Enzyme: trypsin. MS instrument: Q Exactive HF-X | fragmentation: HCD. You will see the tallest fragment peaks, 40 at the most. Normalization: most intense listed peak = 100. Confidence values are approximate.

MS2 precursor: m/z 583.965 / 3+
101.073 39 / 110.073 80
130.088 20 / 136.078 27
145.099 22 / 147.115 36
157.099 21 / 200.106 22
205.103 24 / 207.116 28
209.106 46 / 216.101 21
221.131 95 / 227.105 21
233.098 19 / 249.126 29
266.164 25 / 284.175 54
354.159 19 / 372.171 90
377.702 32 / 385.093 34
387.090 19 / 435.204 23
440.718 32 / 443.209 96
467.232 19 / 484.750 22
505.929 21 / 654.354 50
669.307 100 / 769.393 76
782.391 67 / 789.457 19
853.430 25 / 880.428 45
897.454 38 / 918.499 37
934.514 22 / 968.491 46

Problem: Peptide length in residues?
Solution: Number of residues: 15.

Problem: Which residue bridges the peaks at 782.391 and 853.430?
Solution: The spacing comes out at 71.039. That corresponds to alanine (A), residue mass 71.037.

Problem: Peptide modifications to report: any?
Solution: None.

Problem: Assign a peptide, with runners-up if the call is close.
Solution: {"AYHAPEIAQDEQLHK": 0.99}

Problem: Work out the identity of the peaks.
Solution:
101.073,immonium Q
110.073,immonium H
130.088,y1-NH3+
136.078,immonium Y
147.115,y1+
200.106,int(AQ)
207.116,a2+
209.106,int(HA)
227.105,int(PE)
266.164,y2-H2O+
284.175,y2+
354.159,b3-H2O+
372.171,b3+
435.204,int(HAPE)
440.718,y7-NH3++
443.209,b4+
484.750,y8++
505.929,y13+++
669.307,b6+
769.393,y6+
782.391,b7+
853.430,b8+
880.428,y7-NH3+
897.454,y7+
968.491,y8+